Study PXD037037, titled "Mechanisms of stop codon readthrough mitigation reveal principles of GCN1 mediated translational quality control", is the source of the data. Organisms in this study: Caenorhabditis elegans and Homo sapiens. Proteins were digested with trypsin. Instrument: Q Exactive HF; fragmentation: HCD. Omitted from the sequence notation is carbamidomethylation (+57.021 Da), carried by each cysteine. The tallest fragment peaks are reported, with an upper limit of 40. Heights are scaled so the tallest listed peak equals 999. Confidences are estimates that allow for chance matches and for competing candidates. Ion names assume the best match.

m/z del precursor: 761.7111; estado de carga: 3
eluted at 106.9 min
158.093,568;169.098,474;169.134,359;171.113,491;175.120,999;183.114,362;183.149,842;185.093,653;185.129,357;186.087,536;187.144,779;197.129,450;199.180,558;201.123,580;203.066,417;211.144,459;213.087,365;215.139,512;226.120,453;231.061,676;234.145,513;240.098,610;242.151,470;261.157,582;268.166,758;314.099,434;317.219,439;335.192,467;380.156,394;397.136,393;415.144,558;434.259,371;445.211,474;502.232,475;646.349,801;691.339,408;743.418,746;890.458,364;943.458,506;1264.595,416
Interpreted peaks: 234.145 y2; 335.192 y3; 434.259 y4; 646.349 y6; 691.339 y12 2+; 890.458 y16 2+; 231.061 b2; 314.099 b3-H2O; 415.144 b4-H2O; 203.066 a2
Sequence: DDTTAATLLLQNEHNPDVTSK (0.90)
Molecular formula: C95H155N27O38 | Share of listed intensity explained: 24% | Species: Caenorhabditis elegans | Neutral mass: 2282.111 Da | Stretches of unproven order: T3-A5, A6-L9, L10-N15, P16-D17, S20-K21